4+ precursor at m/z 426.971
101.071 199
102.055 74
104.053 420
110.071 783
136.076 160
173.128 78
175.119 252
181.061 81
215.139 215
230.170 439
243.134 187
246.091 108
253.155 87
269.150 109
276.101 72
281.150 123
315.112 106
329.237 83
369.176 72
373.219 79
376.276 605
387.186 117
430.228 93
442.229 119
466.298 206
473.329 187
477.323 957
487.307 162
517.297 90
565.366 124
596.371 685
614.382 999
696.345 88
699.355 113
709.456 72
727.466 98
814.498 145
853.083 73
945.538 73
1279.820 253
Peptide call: LESGMQNMSIHTK(+229.16) (almost certain, 99%)
Molecular formula: C68[13C]4H122N19[15N]O23S2
Theoretical neutral mass: 1703.8538 Da
Intensity explained: 70%
Cleavages seen: 8 of 12
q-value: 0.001
Source protein: Keratin, type II cytoskeletal 8 (KRT8, P05787)
Protein's organism: Homo sapiens
Precursor neutral mass: 1703.855 Da
Fragment matches:
- 376.28: y1
- 477.32: y2
- 614.38: y3
- 727.47: y4
- 814.50: y5
- 945.54: y6
- 243.13: b2
- 387.19: b4
- 596.37: y3-H2O
- 709.46: y4-H2O
- 369.18: b4-H2O
- 215.14: a2
- 246.09: int(NM)
- 276.10: int(SGM)
- 101.07: imm. Q
- 102.06: imm. E
- 104.05: imm. M
- 110.07: imm. H
- 230.17: tag ion

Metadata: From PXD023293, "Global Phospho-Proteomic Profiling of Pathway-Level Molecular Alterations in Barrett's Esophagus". Biological source: Homo sapiens. Experimental condition: material: esophageal biopsy; multiplexed: Barrett's esophagus, paired adjacent normal and non-Barrett's control biopsies. Digestion protease: trypsin. What were the spectra measured on? Q Exactive HF-X. Processing: isotope clusters collapsed and converted to charge 1; other peaks left as measured.